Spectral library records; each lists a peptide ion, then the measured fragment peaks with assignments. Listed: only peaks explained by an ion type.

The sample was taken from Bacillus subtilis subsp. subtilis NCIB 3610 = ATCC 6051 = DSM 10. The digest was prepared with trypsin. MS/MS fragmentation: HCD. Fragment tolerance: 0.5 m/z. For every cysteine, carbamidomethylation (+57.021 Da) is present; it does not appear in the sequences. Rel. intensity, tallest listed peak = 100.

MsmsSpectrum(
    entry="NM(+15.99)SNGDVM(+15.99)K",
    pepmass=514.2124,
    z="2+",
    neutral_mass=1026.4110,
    mzs=np.array([262.07,294.09,349.10,505.45,565.16,679.22,766.25,767.28]),
    intensities=np.array([84,32,12,32,37,35,100,42]),
    label=["b2","y2","b3","precursor-18^2","y5","y6","y7","y7+i"]
)
Match confidence: confident

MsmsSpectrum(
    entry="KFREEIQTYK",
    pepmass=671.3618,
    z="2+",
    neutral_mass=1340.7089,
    mzs=np.array([292.18,310.21,411.17,412.17,522.23,539.01,663.19,690.27,691.30,803.27,931.34,1014.52,1032.52]),
    intensities=np.array([11,58,53,20,11,11,100,25,15,13,16,10,17]),
    label=["y2-18","y2","y3","y3+i","y4-17","y4","precursor-17^2","b5","b5+i","b6","b7","b8-18","b8"]
)
Match confidence: fairly confident

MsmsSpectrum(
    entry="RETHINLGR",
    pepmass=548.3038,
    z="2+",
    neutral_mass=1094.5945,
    mzs=np.array([215.05,232.04,286.09,459.10,524.12,539.76,921.58,939.52]),
    intensities=np.array([8,9,12,9,10,100,8,10]),
    label=["y2-17","y2","b2","y4","b4","precursor-18^2","b8","y8"]
)
Match confidence: confident

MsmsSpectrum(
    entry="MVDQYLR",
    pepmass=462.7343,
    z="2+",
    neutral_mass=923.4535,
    mzs=np.array([203.17,231.20,271.24,288.24,346.20,434.20,451.23,452.22,562.19,579.26,580.22,677.43,694.44,793.34,794.36]),
    intensities=np.array([56,9,3,4,2,3,9,1,6,29,6,5,100,26,8]),
    label=["a2","b2","y2-17","y2","b3","y3-17","y3","y3+i","y4-17","y4","y4+i","y5-17","y5","y6","y6+i"]
)
Match confidence: confident

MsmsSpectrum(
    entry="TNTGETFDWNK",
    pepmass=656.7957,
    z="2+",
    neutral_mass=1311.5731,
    mzs=np.array([216.09,261.20,299.14,317.19,356.11,357.09,430.14,447.15,448.08,485.22,486.20,545.17,562.15,563.22,709.23,710.16,810.25,811.25,939.26,940.37,996.37,997.45,1097.43,1098.48]),
    intensities=np.array([100,49,9,15,8,9,15,60,9,9,10,7,37,10,34,7,50,22,16,7,62,19,59,26]),
    label=["b2","y2","b3-18","b3","b4-18","b4-17","y3-17","y3","y3+i","b5-18","b5-17","y4-17","y4","y4+i","y5","y5+i","y6","y6+i","y7","y7+i","y8","y8+i","y9","y9+i"]
)
Match confidence: confident